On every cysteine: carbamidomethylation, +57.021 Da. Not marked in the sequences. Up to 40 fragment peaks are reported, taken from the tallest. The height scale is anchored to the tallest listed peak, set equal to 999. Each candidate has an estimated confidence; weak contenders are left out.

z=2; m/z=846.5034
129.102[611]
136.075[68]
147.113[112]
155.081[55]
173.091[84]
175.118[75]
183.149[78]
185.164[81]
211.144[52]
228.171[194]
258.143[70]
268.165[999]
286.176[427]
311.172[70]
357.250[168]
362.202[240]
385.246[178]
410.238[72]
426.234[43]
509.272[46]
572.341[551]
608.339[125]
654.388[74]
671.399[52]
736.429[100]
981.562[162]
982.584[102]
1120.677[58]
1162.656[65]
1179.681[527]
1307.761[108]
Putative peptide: ATLVKPTPVNVPISQK
Estimated confidence: 0.99
Modified residues: none | Precursor error: -3.5 ppm | Intensity explained: 92% | From protein: Programmed cell death 6-interacting protein (Pdcd6ip, Q9QZA2) | Position in protein: 340-355 | Order taken from the database: A1-T2, P6-T7, P8-N10, P12-I13, S14-Q15
Fragment matches: 129.102 y(1)-H2O, 147.113 y(1), 155.081 b(2)-H2O, 173.091 b(2), 183.149 internal-PI-CO, 211.144 internal-PI, 228.171 internal-VK, 258.143 y(2)-NH3, 268.165 b(3)-H2O, 286.176 b(3), 311.172 internal-PVN, 357.250 a(4), 362.202 y(3), 385.246 b(4), 410.238 internal-PVNV, 426.234 internal-PISQ, 509.272 internal-PTPVN, 572.341 y(5), 608.339 internal-PTPVNV, 654.388 y(12)²⁺, 671.399 y(6), 981.562 y(9), 1120.677 b(11), 1162.656 y(11)-NH3, 1179.681 y(11), 1307.761 y(12)

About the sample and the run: The specimen is from Rattus norvegicus. The protein sample was treated with trypsin for digestion. Run on Q Exactive.